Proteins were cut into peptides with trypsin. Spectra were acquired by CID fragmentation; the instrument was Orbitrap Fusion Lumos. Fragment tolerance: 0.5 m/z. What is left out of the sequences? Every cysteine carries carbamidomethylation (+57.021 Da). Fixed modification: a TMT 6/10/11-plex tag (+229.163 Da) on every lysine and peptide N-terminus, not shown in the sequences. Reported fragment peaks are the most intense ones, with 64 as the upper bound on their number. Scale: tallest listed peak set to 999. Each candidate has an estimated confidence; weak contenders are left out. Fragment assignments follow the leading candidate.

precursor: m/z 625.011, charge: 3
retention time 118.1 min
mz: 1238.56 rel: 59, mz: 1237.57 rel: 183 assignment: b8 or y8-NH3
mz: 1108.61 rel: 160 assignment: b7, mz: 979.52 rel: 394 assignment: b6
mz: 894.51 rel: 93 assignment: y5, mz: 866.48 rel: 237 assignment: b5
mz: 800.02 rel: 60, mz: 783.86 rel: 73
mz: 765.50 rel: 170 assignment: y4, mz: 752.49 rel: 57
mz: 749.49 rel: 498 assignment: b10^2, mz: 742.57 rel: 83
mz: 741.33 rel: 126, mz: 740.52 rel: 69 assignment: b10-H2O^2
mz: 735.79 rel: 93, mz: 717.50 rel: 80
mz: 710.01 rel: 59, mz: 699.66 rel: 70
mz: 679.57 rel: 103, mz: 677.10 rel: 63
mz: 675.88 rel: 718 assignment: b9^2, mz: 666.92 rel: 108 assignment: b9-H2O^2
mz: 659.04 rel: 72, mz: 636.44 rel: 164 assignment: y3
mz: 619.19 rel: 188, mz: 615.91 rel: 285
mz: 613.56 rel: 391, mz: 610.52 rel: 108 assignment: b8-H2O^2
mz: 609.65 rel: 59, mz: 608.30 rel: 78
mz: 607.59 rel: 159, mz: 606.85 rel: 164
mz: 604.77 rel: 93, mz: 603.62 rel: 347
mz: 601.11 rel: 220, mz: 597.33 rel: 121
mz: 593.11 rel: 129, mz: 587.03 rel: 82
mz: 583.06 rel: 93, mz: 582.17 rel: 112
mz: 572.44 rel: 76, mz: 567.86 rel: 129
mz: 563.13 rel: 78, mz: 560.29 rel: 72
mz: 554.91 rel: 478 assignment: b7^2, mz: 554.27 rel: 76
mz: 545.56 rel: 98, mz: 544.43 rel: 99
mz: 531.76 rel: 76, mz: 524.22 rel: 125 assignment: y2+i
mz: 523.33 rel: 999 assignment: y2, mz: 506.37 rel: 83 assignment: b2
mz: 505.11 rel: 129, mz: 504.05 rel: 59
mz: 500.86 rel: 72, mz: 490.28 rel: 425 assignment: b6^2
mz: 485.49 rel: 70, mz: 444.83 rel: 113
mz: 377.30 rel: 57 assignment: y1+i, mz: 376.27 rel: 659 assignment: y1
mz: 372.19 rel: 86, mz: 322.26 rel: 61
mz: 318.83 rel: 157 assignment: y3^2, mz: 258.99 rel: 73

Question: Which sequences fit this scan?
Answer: IYLSCLEELM(ox)K (prob. 99%)